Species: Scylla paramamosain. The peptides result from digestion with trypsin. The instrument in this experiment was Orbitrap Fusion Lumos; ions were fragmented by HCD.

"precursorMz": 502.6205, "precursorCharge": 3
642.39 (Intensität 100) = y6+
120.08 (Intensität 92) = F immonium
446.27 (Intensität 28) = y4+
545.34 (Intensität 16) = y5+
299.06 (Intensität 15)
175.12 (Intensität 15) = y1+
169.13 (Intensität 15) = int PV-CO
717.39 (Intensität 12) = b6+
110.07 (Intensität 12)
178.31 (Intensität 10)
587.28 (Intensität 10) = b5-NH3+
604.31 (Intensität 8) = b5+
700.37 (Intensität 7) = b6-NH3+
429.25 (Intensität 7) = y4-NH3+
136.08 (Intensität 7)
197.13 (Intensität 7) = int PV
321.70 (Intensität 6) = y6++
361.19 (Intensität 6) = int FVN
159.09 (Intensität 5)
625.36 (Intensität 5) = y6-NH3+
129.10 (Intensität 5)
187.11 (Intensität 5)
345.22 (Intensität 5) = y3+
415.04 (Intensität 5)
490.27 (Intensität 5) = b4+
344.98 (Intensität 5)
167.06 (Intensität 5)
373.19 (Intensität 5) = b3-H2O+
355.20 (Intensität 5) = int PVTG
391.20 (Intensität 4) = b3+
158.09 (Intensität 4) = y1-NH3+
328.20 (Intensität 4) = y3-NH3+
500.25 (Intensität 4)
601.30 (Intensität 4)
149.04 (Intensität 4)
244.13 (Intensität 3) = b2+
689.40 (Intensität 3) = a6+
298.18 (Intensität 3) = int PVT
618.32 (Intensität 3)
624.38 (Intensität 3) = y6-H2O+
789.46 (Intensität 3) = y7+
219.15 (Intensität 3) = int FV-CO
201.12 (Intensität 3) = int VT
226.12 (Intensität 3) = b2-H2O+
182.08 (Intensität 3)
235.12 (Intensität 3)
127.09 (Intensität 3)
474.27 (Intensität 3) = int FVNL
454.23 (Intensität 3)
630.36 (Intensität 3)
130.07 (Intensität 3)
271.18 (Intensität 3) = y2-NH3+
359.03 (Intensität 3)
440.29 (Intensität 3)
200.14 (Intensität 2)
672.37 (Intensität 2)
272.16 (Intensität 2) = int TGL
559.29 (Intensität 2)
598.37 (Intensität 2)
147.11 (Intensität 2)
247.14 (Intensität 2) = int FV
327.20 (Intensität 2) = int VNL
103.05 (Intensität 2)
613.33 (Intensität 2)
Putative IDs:
  DKFVNLFPVTGLR | confident
Calculated mass: 1504.8402 Da | Precursor mass error: -0.4 ppm | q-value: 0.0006 | Protein: Laminin subunit alpha (O3P69_010835, A0AAW0TGI6) | Position in protein: 2887-2899 | Organism: Scylla paramamosain | Precursor neutral mass: 1504.840 Da | Order taken from the database: D1-K2, G11-L12